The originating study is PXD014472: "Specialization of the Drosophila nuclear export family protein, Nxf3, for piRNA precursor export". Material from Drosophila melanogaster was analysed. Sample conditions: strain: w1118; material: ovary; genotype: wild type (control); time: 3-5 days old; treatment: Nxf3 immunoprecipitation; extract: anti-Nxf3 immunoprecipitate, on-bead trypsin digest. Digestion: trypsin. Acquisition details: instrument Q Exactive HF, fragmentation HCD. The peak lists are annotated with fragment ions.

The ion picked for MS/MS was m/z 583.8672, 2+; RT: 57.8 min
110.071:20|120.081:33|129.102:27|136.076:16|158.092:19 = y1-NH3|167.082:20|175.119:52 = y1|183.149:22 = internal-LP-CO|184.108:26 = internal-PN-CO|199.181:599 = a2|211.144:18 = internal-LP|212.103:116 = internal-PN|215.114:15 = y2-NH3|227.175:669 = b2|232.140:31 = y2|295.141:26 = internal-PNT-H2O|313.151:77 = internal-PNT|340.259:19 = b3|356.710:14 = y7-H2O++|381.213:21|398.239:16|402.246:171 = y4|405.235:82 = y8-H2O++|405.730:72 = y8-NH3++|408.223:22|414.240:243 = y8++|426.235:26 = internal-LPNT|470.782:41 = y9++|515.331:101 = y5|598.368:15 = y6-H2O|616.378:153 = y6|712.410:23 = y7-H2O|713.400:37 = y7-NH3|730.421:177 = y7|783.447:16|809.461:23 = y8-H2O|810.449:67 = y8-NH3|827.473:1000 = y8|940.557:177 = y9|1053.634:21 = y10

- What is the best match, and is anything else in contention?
  LLLPNTLGLGR 0.99

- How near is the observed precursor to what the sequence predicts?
  Calculated m/z 583.8664 implies an error of +1.3 ppm.

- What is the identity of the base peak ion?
  The peak at m/z 827.473 belongs to y8, i.e. the last 8 residues (PNTLGLGR), charge 1+.